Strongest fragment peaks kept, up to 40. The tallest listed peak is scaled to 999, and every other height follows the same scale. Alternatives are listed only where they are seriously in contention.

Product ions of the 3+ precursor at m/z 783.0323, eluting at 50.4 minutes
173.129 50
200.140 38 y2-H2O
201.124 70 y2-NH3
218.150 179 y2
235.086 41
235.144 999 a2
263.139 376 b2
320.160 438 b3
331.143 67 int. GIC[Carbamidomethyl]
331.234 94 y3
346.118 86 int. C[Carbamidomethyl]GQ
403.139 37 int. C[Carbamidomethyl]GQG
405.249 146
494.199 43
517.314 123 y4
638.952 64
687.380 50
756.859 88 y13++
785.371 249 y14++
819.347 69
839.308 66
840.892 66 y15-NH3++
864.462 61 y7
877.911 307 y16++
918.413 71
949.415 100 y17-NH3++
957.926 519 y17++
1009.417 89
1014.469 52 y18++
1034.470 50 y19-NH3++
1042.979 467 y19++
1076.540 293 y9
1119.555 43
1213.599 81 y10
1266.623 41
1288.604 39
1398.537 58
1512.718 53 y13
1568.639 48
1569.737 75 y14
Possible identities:
1) YVGIC[Carbamidomethyl]GQGPSDHPDFAEWLAK (99%)
Precursor mass error: +0.5 ppm | Intensity explained: 84% | Protein match: Phosphoenolpyruvate synthase (ppsA, Q0KA33) | Observed mass: 2346.075 Da

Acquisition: The sample was taken from Cupriavidus necator H16. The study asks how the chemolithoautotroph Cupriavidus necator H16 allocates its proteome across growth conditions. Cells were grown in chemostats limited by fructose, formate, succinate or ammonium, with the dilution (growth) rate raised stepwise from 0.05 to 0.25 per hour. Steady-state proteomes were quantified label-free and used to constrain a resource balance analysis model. Recorded for this sample: strain: H16 (DSM 428); genome: GCA_000009285.2; material: whole cells; setting: chemostat steady state; medium: minimal medium, ammonium limitation (fructose carbon source); dilution rate: 0.20 per hour. Proteolysis was carried out with trypsin. Instrument used: Q Exactive HF. Fragmentation used: HCD.